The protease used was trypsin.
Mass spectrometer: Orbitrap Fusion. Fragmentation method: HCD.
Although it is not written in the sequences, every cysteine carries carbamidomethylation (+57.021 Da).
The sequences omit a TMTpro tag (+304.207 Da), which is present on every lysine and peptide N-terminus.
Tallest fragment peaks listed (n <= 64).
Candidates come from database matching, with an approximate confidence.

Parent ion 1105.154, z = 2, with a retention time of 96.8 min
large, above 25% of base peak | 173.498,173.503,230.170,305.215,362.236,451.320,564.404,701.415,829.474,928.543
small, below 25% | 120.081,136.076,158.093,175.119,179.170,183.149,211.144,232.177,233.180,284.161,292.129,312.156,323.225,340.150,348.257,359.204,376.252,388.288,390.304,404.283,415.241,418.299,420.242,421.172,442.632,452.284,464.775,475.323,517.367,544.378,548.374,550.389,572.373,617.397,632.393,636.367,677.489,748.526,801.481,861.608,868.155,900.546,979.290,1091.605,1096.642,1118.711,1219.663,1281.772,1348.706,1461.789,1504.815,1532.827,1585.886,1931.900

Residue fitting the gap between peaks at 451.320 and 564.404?
The separation is 113.084, consistent with leucine or isoleucine (L/I) at residue mass 113.084.

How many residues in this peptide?
14 residues in total.

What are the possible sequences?
GPIEQVYQEIAILK
Certainty: 0.99
Other contenders: nothing close

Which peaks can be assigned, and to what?
451.320 [y1] | 564.404 [y2] | 305.215 [intact tag] | 928.543 [b6] | 829.474 [b5] | 362.236 [b1] | 701.415 [b4] | 748.526 [y4] | 677.489 [y3] | 1091.605 [b7] | 572.373 [b3] | 1348.706 [b9] | 544.378 [a3] | 1281.772 [y8] | 900.546 [a6] | 1461.789 [b10] | 1219.663 [b8] | 1532.827 [b11] | 861.608 [y5] | 1096.642 [precursor-NH3 2+] | 211.144 [int PI] | 1118.711 [y7] | 136.076 [Y immonium] | 292.129 [int YQ] | 421.172 [int YQE] | 183.149 [int PI-CO] | 801.481 [a5]

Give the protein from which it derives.
Calcium/calmodulin-dependent protein kinase kinase 2 (Camkk2, O88831), residues 227 to 240.

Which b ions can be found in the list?
b1, b3, b4, b5, b6, b7, b8, b9, b10 and b11.

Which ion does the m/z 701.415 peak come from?
What appears at m/z 701.415 is b4, namely the first 4 residues (GPIE), charge 1+.

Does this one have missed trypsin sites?
No missed sites.